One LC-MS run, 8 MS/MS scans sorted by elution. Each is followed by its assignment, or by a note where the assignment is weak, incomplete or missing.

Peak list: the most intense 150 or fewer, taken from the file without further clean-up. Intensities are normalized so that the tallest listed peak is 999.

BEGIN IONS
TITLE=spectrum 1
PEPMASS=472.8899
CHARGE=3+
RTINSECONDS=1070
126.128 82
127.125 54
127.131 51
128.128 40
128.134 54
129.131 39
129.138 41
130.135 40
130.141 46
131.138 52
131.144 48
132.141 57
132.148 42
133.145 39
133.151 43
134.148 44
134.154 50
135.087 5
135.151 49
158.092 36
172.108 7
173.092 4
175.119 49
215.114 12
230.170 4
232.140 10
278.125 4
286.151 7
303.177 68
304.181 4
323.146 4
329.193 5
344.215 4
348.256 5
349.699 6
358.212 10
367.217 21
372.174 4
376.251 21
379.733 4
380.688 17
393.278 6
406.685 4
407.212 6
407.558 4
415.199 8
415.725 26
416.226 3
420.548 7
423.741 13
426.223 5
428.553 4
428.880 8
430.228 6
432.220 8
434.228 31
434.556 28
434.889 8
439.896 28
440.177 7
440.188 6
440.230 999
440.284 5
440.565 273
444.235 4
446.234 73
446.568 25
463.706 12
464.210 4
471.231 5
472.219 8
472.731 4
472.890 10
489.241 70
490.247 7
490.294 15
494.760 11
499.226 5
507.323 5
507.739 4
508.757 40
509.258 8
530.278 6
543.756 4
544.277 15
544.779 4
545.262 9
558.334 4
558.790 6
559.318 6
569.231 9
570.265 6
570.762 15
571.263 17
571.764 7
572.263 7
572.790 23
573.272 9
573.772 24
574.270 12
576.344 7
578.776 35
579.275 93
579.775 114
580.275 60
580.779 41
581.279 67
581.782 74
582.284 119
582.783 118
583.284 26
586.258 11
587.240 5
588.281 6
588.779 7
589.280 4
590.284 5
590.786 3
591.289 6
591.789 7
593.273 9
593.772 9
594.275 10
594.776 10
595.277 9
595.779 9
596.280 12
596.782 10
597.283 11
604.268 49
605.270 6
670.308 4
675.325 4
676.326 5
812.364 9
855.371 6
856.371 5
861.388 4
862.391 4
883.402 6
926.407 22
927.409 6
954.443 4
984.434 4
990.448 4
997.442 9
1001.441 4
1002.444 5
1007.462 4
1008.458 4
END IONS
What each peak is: [(175.119, "y1"), (232.140, "y2"), (303.177, "y3"), (432.220, "y4"), (489.241, "y5"), (604.268, "y6"), (380.688, "y7++"), (376.251, "b1"), (490.294, "b2"), (158.092, "y1-NH3"), (215.114, "y2-NH3"), (286.151, "y3-NH3"), (471.231, "y5-H2O"), (586.258, "y6-H2O"), (587.240, "y6-NH3"), (372.174, "y7-NH3++"), (559.318, "b3-H3PO4"), (358.212, "b4-H3PO4++"), (415.725, "b5-H3PO4++"), (444.235, "b6-H3PO4++"), (508.757, "b7-H3PO4++"), (544.277, "b8-H3PO4++"), (572.790, "b9-H3PO4++"), (348.256, "a1"), (440.230, "parent-H3PO4+++"), (472.890, "parent+++"), (126.128, "reporter"), (127.125, "reporter"), (127.131, "reporter"), (128.128, "reporter"), (128.134, "reporter"), (129.131, "reporter"), (129.138, "reporter"), (130.135, "reporter"), (130.141, "reporter"), (131.138, "reporter"), (131.144, "reporter"), (132.141, "reporter"), (132.148, "reporter"), (133.145, "reporter"), (133.151, "reporter"), (134.148, "reporter"), (134.154, "reporter"), (135.151, "reporter"), (304.181, "y3 M+1"), (416.226, "b5-H3PO4++ M+1"), (440.565, "parent-H3PO4+++ M+1"), (490.247, "y5 M+1"), (509.258, "b7-H3PO4++ M+1"), (544.779, "b8-H3PO4++ M+1"), (605.270, "y6 M+1")]
Top candidate: (tmtpro)-ANS(ph)RDGEAGR - very strong, 99%
From protein: Rho guanine nucleotide exchange factor 2 (ARHGEF2, Q92974)

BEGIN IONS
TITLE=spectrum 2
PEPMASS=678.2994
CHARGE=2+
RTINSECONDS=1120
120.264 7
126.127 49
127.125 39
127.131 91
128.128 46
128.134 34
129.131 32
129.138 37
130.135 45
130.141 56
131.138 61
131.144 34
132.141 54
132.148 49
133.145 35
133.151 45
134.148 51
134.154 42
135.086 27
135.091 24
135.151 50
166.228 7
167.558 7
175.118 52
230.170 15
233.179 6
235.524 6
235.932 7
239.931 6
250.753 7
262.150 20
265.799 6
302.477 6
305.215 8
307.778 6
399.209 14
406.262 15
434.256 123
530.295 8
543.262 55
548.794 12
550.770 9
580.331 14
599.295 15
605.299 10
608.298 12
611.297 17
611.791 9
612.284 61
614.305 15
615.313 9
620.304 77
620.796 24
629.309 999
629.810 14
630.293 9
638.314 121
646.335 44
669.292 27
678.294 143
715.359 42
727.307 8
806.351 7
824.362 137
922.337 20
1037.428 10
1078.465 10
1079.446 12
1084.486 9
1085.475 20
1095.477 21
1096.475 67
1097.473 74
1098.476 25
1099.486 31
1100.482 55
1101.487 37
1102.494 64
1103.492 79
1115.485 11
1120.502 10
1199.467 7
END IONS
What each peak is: [(175.118, "y1"), (262.150, "y2"), (399.209, "y3"), (543.262, "y5"), (922.337, "y8"), (434.256, "b1"), (646.335, "b3"), (612.284, "y6-H3PO4"), (727.307, "y7-H3PO4"), (824.362, "y8-H3PO4"), (715.359, "b4-H3PO4"), (406.262, "a1"), (629.309, "parent-H3PO4++"), (669.292, "parent-H2O++"), (678.294, "parent++"), (305.215, "cleaved tag"), (126.127, "reporter"), (127.125, "reporter"), (127.131, "reporter"), (128.128, "reporter"), (128.134, "reporter"), (129.131, "reporter"), (129.138, "reporter"), (130.135, "reporter"), (130.141, "reporter"), (131.138, "reporter"), (131.144, "reporter"), (132.141, "reporter"), (132.148, "reporter"), (133.145, "reporter"), (133.151, "reporter"), (134.148, "reporter"), (134.154, "reporter"), (135.151, "reporter"), (629.810, "parent-H3PO4++ M+1")]
Top candidate: (tmtpro)-EPDS(ph)GSHSR - strong, 95%
From protein: WW domain-containing transcription regulator protein 1 (WWTR1, Q9GZV5)

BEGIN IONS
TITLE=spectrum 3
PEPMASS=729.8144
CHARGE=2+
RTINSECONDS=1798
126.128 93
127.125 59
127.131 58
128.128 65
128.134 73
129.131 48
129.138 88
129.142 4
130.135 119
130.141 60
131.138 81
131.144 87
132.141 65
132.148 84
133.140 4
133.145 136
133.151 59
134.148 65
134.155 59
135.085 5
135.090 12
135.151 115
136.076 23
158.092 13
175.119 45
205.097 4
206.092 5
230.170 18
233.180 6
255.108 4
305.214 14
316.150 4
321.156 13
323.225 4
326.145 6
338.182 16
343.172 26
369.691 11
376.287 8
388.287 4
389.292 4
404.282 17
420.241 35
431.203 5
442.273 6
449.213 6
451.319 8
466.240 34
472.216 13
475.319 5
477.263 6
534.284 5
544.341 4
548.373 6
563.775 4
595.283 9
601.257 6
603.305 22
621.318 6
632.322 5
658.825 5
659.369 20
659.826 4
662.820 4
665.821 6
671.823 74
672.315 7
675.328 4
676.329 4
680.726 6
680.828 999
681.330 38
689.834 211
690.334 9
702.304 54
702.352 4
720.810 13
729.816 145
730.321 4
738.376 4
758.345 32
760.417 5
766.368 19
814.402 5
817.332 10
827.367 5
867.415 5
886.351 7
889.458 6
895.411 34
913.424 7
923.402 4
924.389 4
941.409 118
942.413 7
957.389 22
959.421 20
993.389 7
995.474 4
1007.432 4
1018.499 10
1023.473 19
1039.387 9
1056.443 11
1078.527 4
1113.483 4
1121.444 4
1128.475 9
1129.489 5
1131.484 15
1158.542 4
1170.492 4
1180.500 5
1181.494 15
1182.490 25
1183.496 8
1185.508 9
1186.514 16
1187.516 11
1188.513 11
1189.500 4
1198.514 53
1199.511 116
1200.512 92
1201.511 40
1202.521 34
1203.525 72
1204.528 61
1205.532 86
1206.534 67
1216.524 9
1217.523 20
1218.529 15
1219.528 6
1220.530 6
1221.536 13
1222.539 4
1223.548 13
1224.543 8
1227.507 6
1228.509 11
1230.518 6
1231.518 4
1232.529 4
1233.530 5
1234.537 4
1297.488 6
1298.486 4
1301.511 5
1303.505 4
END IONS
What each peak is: [(175.119, "y1"), (338.182, "y2"), (466.240, "y3"), (595.283, "y4"), (758.345, "y5"), (1039.387, "y8"), (420.241, "b1"), (477.263, "b2"), (534.284, "b3"), (993.389, "b6"), (1121.444, "b7"), (158.092, "y1-NH3"), (321.156, "y2-NH3"), (449.213, "y3-NH3"), (827.367, "y6-H3PO4"), (941.409, "y8-H3PO4"), (603.305, "b4-H3PO4"), (766.368, "b5-H3PO4"), (895.411, "b6-H3PO4"), (1023.473, "b7-H3PO4"), (680.828, "parent-H3PO4++"), (720.810, "parent-H2O++"), (729.816, "parent++"), (136.076, "imm Y"), (305.214, "cleaved tag"), (126.128, "reporter"), (127.125, "reporter"), (127.131, "reporter"), (128.128, "reporter"), (128.134, "reporter"), (129.131, "reporter"), (129.138, "reporter"), (129.142, "reporter"), (130.135, "reporter"), (130.141, "reporter"), (131.138, "reporter"), (131.144, "reporter"), (132.141, "reporter"), (132.148, "reporter"), (133.140, "reporter"), (133.145, "reporter"), (133.151, "reporter"), (134.148, "reporter"), (134.155, "reporter"), (135.151, "reporter"), (681.330, "parent-H3PO4++ M+1"), (730.321, "parent++ M+1"), (942.413, "y8-H3PO4 M+1")]
Top candidate: (tmtpro)-DGGS(ph)YEQYR - very strong, 99%
From protein: Extracellular sulfatase Sulf-2 (SULF2, Q8IWU5)

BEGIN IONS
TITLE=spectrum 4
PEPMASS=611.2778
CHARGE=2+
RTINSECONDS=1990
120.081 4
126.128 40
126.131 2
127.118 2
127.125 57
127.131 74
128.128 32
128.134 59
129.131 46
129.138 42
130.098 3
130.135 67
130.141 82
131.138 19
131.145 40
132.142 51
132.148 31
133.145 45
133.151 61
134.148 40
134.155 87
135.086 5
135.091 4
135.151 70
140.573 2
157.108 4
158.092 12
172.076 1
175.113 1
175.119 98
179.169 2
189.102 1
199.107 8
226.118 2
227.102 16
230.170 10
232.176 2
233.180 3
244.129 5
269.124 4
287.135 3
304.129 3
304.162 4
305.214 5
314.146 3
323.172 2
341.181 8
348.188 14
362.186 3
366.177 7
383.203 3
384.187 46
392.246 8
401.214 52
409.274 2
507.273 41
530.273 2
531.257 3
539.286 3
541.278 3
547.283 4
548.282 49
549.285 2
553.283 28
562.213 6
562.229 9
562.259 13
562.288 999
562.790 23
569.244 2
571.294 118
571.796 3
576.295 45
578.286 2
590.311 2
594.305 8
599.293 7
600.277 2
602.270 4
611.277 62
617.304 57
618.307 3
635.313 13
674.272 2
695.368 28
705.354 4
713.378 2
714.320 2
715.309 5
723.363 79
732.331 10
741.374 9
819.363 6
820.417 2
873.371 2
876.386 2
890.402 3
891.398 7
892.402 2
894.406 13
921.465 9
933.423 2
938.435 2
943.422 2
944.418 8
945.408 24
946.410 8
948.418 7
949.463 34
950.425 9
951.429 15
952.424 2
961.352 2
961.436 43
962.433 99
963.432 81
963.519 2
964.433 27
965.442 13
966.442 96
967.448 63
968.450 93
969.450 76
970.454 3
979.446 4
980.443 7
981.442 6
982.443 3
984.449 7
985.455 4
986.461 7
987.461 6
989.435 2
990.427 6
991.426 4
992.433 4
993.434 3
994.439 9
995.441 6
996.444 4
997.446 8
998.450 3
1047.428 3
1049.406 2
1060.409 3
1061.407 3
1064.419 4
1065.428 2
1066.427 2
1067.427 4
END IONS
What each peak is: [(175.119, "y1"), (304.162, "y2"), (401.214, "y3"), (548.282, "y4"), (392.246, "b1"), (507.273, "b2"), (674.272, "b3"), (1047.428, "b6"), (157.108, "y1-H2O"), (158.092, "y1-NH3"), (287.135, "y2-NH3"), (383.203, "y3-H2O"), (384.187, "y3-NH3"), (530.273, "y4-H2O"), (531.257, "y4-NH3"), (617.304, "y5-H3PO4"), (732.331, "y6-H3PO4"), (576.295, "b3-H3PO4"), (723.363, "b4-H3PO4"), (820.417, "b5-H3PO4"), (949.463, "b6-H3PO4"), (562.288, "parent-H3PO4++"), (602.270, "parent-H2O++"), (611.277, "parent++"), (199.107, "int PE-CO"), (227.102, "int PE"), (120.081, "imm F"), (305.214, "cleaved tag"), (126.128, "reporter"), (126.131, "reporter"), (127.118, "reporter"), (127.125, "reporter"), (127.131, "reporter"), (128.128, "reporter"), (128.134, "reporter"), (129.131, "reporter"), (129.138, "reporter"), (130.135, "reporter"), (130.141, "reporter"), (131.138, "reporter"), (131.145, "reporter"), (132.142, "reporter"), (132.148, "reporter"), (133.145, "reporter"), (133.151, "reporter"), (134.148, "reporter"), (134.155, "reporter"), (135.151, "reporter"), (549.285, "y4 M+1"), (562.790, "parent-H3PO4++ M+1"), (618.307, "y5-H3PO4 M+1")]
Top candidate: (tmtpro)-SDS(ph)FPER - very strong, 98%
From protein: Negative elongation factor E (NELFE, P18615)

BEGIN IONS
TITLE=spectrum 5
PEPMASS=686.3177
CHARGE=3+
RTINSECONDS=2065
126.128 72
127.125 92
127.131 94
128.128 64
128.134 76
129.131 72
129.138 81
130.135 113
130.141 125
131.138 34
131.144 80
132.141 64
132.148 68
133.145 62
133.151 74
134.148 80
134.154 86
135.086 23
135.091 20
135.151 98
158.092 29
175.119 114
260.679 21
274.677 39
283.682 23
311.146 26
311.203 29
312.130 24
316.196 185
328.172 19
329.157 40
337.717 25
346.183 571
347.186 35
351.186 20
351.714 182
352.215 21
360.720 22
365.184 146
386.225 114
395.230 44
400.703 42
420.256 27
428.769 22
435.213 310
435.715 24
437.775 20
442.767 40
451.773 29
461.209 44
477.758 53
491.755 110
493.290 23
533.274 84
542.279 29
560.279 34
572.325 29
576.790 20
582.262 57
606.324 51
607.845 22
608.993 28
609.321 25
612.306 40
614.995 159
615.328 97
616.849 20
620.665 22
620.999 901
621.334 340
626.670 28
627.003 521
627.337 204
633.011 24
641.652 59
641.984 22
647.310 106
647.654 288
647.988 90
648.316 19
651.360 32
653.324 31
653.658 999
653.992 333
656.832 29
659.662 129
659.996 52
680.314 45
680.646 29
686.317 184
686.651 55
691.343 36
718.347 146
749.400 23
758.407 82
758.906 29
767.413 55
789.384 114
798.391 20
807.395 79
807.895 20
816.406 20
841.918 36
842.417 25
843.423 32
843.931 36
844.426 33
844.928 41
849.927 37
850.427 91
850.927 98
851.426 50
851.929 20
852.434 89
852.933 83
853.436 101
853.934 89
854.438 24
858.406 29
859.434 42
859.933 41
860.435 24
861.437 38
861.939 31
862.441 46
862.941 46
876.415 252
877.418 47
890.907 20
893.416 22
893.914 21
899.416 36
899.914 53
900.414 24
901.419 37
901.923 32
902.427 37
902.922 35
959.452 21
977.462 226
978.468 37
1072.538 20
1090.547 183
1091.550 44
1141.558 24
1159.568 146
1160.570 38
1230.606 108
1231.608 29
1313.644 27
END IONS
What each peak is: [(175.119, "y1"), (346.183, "y3"), (461.209, "y4"), (560.279, "y5"), (647.310, "y6"), (718.347, "y7"), (789.384, "y8"), (876.415, "y9"), (977.462, "y10"), (1090.547, "y11"), (274.677, "b2++"), (365.184, "b3++"), (400.703, "b4++"), (158.092, "y1-NH3"), (328.172, "y3-H2O"), (329.157, "y3-NH3"), (858.406, "y9-H2O"), (959.452, "y10-H2O"), (1072.538, "y11-H2O"), (1159.568, "y12-H3PO4"), (1230.606, "y13-H3PO4"), (316.196, "b3-H3PO4++"), (351.714, "b4-H3PO4++"), (435.213, "b5-H3PO4++"), (491.755, "b6-H3PO4++"), (542.279, "b7-H3PO4++"), (582.262, "b7-H2O++"), (656.832, "b10-H3PO4++"), (807.395, "b13-H3PO4++"), (653.658, "parent-H3PO4+++"), (680.314, "parent-H2O+++"), (686.317, "parent+++"), (126.128, "reporter"), (127.125, "reporter"), (127.131, "reporter"), (128.128, "reporter"), (128.134, "reporter"), (129.131, "reporter"), (129.138, "reporter"), (130.135, "reporter"), (130.141, "reporter"), (131.138, "reporter"), (131.144, "reporter"), (132.141, "reporter"), (132.148, "reporter"), (133.145, "reporter"), (133.151, "reporter"), (134.148, "reporter"), (134.154, "reporter"), (135.151, "reporter"), (347.186, "y3 M+1"), (352.215, "b4-H3PO4++ M+1"), (435.715, "b5-H3PO4++ M+1"), (648.316, "y6 M+1"), (653.992, "parent-H3PO4+++ M+1"), (680.646, "parent-H2O+++ M+1"), (686.651, "parent+++ M+1"), (807.895, "b13-H3PO4++ M+1"), (877.418, "y9 M+1"), (978.468, "y10 M+1"), (1091.550, "y11 M+1"), (1160.570, "y12-H3PO4 M+1"), (1231.608, "y13-H3PO4 M+1")]
Top candidate: (tmtpro)-SRT(ph)AS(ph)LTSAASVDGNR - weak, 55%; (tmtpro)-S(ph)RTAS(ph)LTSAASVDGNR - weak, 45%
These differ only in where the modification sits.
From protein: Protein NDRG2 (NDRG2, Q9UN36)

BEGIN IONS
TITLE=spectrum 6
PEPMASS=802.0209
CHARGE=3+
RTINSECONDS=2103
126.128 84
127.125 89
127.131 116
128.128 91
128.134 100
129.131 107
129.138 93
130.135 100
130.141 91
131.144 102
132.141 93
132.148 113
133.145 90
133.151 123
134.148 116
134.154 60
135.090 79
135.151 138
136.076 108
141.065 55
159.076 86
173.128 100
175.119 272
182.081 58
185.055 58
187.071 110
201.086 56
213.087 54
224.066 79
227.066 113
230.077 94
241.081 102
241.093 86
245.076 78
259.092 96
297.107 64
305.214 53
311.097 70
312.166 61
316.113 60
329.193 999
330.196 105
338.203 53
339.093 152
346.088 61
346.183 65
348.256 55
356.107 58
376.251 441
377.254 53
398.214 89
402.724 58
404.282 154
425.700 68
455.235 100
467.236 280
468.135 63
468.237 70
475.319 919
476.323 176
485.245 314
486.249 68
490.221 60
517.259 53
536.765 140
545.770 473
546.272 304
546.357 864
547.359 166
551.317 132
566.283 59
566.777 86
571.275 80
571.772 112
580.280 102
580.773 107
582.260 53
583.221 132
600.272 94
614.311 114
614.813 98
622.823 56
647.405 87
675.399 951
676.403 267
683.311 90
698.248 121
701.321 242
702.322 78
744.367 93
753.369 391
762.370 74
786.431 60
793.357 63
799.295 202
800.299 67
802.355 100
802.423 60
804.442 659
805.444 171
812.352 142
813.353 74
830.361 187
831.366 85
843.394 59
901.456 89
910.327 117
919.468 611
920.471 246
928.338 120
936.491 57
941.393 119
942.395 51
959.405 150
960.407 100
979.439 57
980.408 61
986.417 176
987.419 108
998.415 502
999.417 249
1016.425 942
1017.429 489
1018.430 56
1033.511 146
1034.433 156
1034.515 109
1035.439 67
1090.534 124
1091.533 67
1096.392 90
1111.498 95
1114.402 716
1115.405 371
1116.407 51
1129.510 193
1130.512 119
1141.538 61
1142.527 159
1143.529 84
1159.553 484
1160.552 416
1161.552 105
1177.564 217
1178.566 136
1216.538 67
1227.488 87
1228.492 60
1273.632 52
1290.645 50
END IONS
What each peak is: [(175.119, "y1"), (329.193, "y3"), (583.221, "y5"), (698.248, "y6"), (799.295, "y7"), (928.338, "y8"), (1114.402, "y10"), (1227.488, "y11"), (376.251, "b1"), (475.319, "b2"), (546.357, "b3"), (675.399, "b4"), (804.442, "b5"), (919.468, "b6"), (1033.511, "b7"), (1090.534, "b8"), (1177.564, "b9"), (1290.645, "b10"), (312.166, "y3-NH3"), (398.214, "y4-H3PO4"), (485.245, "y5-H3PO4"), (600.272, "y6-H3PO4"), (701.321, "y7-H3PO4"), (830.361, "y8-H3PO4"), (910.327, "y8-H2O"), (959.405, "y9-H3PO4"), (1016.425, "y10-H3PO4"), (1096.392, "y10-H2O"), (1129.510, "y11-H3PO4"), (1216.538, "y12-H3PO4"), (786.431, "b5-H2O"), (901.456, "b6-H2O"), (1159.553, "b9-H2O"), (1273.632, "b10-NH3"), (348.256, "a1"), (647.405, "a4"), (159.076, "int GE-CO"), (187.071, "int GE"), (201.086, "int AE"), (227.066, "int ED-H2O"), (230.077, "int DN"), (241.081, "int EE-H2O"), (245.076, "int ED"), (259.092, "int EE"), (316.113, "int GEE"), (305.214, "cleaved tag"), (126.128, "reporter"), (127.125, "reporter"), (127.131, "reporter"), (128.128, "reporter"), (128.134, "reporter"), (129.131, "reporter"), (129.138, "reporter"), (130.135, "reporter"), (130.141, "reporter"), (131.144, "reporter"), (132.141, "reporter"), (132.148, "reporter"), (133.145, "reporter"), (133.151, "reporter"), (134.148, "reporter"), (134.154, "reporter"), (135.151, "reporter"), (330.196, "y3 M+1"), (377.254, "b1 M+1"), (476.323, "b2 M+1"), (486.249, "y5-H3PO4 M+1"), (547.359, "b3 M+1"), (676.403, "b4 M+1"), (702.322, "y7-H3PO4 M+1"), (800.299, "y7 M+1"), (805.444, "b5 M+1"), (831.366, "y8-H3PO4 M+1"), (920.471, "b6 M+1"), (960.407, "y9-H3PO4 M+1"), (1017.429, "y10-H3PO4 M+1"), (1018.430, "y10-H3PO4 M+2"), (1034.515, "b7 M+1"), (1091.533, "b8 M+1"), (1115.405, "y10 M+1"), (1116.407, "y10 M+2"), (1130.512, "y11-H3PO4 M+1"), (1160.552, "b9-H2O M+1"), (1161.552, "b9-H2O M+2"), (1178.566, "b9 M+1"), (1228.492, "y11 M+1")]
Top candidate: (tmtpro)-AVAEEDNGSIGEETDSS(ph)PGR - strong, 95%
From protein: Stromal interaction molecule 1 (STIM1, Q13586)

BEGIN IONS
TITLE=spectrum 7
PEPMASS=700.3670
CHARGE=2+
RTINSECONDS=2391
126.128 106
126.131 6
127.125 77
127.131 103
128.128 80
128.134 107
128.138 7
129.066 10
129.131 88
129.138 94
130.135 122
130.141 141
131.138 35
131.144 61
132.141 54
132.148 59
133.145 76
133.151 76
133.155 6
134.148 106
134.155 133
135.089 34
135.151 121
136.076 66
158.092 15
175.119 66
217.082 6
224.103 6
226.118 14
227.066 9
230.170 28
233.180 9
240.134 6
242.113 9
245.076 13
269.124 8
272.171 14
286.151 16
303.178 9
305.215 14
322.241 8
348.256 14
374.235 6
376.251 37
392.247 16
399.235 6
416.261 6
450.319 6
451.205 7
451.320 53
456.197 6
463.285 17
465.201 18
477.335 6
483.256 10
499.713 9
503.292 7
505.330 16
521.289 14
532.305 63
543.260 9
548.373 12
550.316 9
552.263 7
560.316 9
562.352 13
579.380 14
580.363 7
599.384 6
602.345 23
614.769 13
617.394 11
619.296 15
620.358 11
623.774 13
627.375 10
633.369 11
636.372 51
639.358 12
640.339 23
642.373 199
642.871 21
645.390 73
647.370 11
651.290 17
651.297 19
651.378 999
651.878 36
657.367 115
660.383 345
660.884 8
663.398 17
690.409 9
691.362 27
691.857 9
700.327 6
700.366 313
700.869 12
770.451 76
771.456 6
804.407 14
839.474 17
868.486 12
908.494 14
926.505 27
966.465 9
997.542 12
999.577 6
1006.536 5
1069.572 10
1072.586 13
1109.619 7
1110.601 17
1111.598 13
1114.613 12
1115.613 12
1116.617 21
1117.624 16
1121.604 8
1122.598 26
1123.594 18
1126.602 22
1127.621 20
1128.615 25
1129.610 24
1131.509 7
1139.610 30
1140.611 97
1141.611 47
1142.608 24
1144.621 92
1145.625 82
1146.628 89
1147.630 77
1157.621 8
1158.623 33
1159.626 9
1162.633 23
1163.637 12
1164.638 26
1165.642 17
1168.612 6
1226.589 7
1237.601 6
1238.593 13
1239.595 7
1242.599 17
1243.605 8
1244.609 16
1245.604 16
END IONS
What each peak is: [(175.119, "y1"), (303.178, "y2"), (416.261, "y3"), (503.292, "y4"), (560.316, "y5"), (657.367, "y6"), (770.451, "y7"), (376.251, "b1"), (463.285, "b2"), (158.092, "y1-NH3"), (286.151, "y2-NH3"), (399.235, "y3-NH3"), (639.358, "y6-H2O"), (640.339, "y6-NH3"), (839.474, "y8-H3PO4"), (926.505, "y9-H3PO4"), (532.305, "b3-H3PO4"), (645.390, "b4-H3PO4"), (966.465, "b7-H2O"), (999.577, "b8-H3PO4"), (348.256, "a1"), (651.378, "parent-H3PO4++"), (691.362, "parent-H2O++"), (700.366, "parent++"), (224.103, "int PGS-H2O"), (242.113, "int PGS"), (483.256, "int PGSLQ"), (305.215, "cleaved tag"), (126.128, "reporter"), (126.131, "reporter"), (127.125, "reporter"), (127.131, "reporter"), (128.128, "reporter"), (128.134, "reporter"), (128.138, "reporter"), (129.131, "reporter"), (129.138, "reporter"), (130.135, "reporter"), (130.141, "reporter"), (131.138, "reporter"), (131.144, "reporter"), (132.141, "reporter"), (132.148, "reporter"), (133.145, "reporter"), (133.151, "reporter"), (133.155, "reporter"), (134.148, "reporter"), (134.155, "reporter"), (135.151, "reporter"), (651.878, "parent-H3PO4++ M+1"), (700.869, "parent++ M+1"), (771.456, "y7 M+1")]
Top candidate: (tmtpro)-ASS(ph)LPGSLQR - very strong, 98%
From protein: CLIP-associating protein 2 (CLASP2, O75122)

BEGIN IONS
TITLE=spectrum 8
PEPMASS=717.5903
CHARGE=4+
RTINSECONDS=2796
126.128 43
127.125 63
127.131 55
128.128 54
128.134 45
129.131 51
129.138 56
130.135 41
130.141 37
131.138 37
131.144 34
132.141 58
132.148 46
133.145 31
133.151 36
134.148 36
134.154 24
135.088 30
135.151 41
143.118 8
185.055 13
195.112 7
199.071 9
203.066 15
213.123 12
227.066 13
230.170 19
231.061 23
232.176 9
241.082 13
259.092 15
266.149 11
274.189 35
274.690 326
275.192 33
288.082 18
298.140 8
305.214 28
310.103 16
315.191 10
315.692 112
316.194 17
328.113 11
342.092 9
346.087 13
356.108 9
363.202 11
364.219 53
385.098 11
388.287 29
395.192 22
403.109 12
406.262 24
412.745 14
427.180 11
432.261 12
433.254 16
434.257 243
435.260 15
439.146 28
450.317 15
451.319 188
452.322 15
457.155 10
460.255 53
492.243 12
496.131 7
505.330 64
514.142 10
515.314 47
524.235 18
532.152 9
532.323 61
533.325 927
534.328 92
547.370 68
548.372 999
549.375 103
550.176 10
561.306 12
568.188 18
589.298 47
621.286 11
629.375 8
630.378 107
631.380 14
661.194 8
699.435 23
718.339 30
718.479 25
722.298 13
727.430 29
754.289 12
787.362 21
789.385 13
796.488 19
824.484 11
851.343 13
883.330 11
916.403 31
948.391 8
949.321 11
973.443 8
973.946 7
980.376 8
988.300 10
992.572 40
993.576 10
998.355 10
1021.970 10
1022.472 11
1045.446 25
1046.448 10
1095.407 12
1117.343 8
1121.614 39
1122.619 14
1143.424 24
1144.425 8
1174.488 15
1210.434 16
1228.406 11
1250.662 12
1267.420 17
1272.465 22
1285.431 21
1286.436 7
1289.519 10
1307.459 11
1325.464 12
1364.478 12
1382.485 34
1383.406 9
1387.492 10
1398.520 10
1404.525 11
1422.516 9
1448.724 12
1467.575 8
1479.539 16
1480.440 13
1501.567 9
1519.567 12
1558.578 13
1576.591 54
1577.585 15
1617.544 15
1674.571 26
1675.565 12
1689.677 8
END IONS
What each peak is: [(451.319, "y1"), (548.372, "y2"), (274.690, "y2++"), (434.257, "b1"), (533.325, "b2"), (630.378, "b3"), (727.430, "b4"), (824.484, "b5"), (992.572, "b7"), (1121.614, "b8"), (1250.662, "b9"), (973.443, "y15-H3PO4++"), (1021.970, "y16-H3PO4++"), (515.314, "b2-H2O"), (1448.724, "b11-H3PO4"), (406.262, "a1"), (505.330, "a2"), (699.435, "a4"), (796.488, "a5"), (195.112, "int PP"), (203.066, "int DD-CO"), (231.061, "int DD"), (241.082, "int EE-H2O"), (259.092, "int EE"), (266.149, "int PPA"), (288.082, "int DDG"), (298.140, "int PAE"), (346.087, "int DDD"), (363.202, "int PPPA"), (395.192, "int PPAE"), (403.109, "int DDDG"), (427.180, "int PAEE"), (460.255, "int PPPPA"), (492.243, "int PPPAE"), (524.235, "int PPAEE"), (589.298, "int PPPPAE"), (621.286, "int PPPAEE"), (305.214, "cleaved tag"), (126.128, "reporter"), (127.125, "reporter"), (127.131, "reporter"), (128.128, "reporter"), (128.134, "reporter"), (129.131, "reporter"), (129.138, "reporter"), (130.135, "reporter"), (130.141, "reporter"), (131.138, "reporter"), (131.144, "reporter"), (132.141, "reporter"), (132.148, "reporter"), (133.145, "reporter"), (133.151, "reporter"), (134.148, "reporter"), (134.154, "reporter"), (135.151, "reporter"), (275.192, "y2++ M+1"), (435.260, "b1 M+1"), (452.322, "y1 M+1"), (534.328, "b2 M+1"), (549.375, "y2 M+1"), (631.380, "b3 M+1"), (973.946, "y15-H3PO4++ M+1"), (993.576, "b7 M+1"), (1022.472, "y16-H3PO4++ M+1"), (1122.619, "b8 M+1")]
Top candidate: (tmtpro)-EVPPPPAEES(ph)EEEDDDGLPK(tmtpro) - very strong, 99%
From protein: Anthrax toxin receptor 1 (ANTXR1, Q9H6X2)

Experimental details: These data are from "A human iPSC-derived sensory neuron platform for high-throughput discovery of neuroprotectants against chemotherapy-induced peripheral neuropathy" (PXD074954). The sample originates from Homo sapiens. The study builds a human iPSC-derived sensory neuron model of paclitaxel-induced axon degeneration and screens kinase inhibitors for neuroprotection, identifying STE20 kinases (MAP4K4, MINK1, TNIK) as targets. This dataset holds the 24 high-pH reversed-phase fractions of one TMTpro 18plex phosphoproteome multiplex, in which the compared conditions are mixed within each run. Conditions of this sample: run type: fraction series; extract: Fe-NTA phosphopeptide enrichment; fraction: 17. The enzyme used for digestion was trypsin. Instrument = Orbitrap Ascend; fragmentation = HCD.